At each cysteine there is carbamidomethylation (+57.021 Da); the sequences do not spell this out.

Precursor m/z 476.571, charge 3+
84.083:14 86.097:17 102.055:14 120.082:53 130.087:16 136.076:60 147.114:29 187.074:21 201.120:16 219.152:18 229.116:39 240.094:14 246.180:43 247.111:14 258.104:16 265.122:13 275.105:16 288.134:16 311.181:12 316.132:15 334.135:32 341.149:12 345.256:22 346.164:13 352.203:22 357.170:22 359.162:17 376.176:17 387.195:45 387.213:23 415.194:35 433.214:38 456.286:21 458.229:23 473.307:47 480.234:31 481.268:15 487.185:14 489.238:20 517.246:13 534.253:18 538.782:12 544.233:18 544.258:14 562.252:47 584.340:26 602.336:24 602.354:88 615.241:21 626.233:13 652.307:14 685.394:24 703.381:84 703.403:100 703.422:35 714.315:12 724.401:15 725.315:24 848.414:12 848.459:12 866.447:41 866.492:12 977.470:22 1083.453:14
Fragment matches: y1 at 147.114; y2 at 246.180; y3 at 345.256; y4 at 473.307; y5 at 602.354; y6 at 703.403; y6(2+) at 352.203; y7 at 866.447; b2 at 187.074; b3 at 334.135; b4 at 433.214; b5 at 562.252; b6 at 725.315; b9 at 1083.453; y1-17 at 130.087; y4-17 at 456.286; y5-18 at 584.340; y6-18 at 685.394; y7-18 at 848.459; y9-18(2+) at 538.782; b3-18 at 316.132; b4-18 at 415.194; b5-18 at 544.233; a1 at 102.055; a5 at 534.253; internal-TEQV at 458.229; F immonium at 120.082; Y immonium at 136.076
Putative IDs:
1. EGFVEYTEQVVK	99%
Molecular formula: C65H98N14O22; Calculated mass: 1426.6980 Da; Cleavages seen: 10 of 11; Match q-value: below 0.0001; Neutral mass: 1426.691 Da

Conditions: The sample is from Homo sapiens. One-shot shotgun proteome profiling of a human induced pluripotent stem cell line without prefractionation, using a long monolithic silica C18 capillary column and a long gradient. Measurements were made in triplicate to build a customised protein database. Proteins were cut into peptides with trypsin. Analysis was carried out on TripleTOF 5600.